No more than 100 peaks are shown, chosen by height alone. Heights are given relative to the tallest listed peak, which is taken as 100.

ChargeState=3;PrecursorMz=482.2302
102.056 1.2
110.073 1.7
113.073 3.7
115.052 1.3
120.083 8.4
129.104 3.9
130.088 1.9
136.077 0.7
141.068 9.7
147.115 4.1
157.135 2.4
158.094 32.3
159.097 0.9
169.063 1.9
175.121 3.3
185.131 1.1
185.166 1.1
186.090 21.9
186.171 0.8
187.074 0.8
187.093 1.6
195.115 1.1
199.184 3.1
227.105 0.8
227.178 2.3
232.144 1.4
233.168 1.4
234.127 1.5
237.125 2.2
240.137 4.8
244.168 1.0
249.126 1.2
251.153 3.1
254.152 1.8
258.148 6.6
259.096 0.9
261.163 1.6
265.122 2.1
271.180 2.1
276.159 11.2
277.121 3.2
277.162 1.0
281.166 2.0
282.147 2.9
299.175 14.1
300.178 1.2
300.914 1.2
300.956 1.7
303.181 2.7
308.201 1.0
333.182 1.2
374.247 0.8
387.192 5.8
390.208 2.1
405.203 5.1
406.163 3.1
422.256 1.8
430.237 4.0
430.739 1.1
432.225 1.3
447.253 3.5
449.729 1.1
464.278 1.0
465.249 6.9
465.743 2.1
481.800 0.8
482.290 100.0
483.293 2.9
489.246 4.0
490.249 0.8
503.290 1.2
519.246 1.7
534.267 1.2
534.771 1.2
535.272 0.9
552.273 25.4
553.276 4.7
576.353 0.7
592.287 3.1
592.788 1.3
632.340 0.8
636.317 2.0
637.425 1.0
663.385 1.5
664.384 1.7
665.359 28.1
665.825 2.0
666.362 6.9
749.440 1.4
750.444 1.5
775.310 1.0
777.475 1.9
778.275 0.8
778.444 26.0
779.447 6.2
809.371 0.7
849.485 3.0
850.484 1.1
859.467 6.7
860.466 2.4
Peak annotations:
102.056: Imm-E
120.083: Imm-F
158.094: y1-NH3
159.097: y1-NH3 M+1
175.121: y1
232.144: y2
234.127: a2
303.181: y3
432.225: y4
489.246: y5
490.249: y5 M+1
534.771: y9++
535.272: y9++ M+1
592.287: y10++
592.788: y10++ M+1
636.317: y6
665.825: y11++
809.371: b6
Proposed peptides:
- NFDRFEFGEAGR (prob. 99%)
Modifications: none
Chemical formula: C64H89N19O20
Cleavages seen: 9 of 11
Precursor neutral mass: 1443.669 Da
Residues the ladder does not order: R4-E6

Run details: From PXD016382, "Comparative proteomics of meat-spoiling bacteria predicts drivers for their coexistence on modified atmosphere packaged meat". Protein cleavage by trypsin. The fragmentation method was HCD, and the measurements were made on Q Exactive HF-X.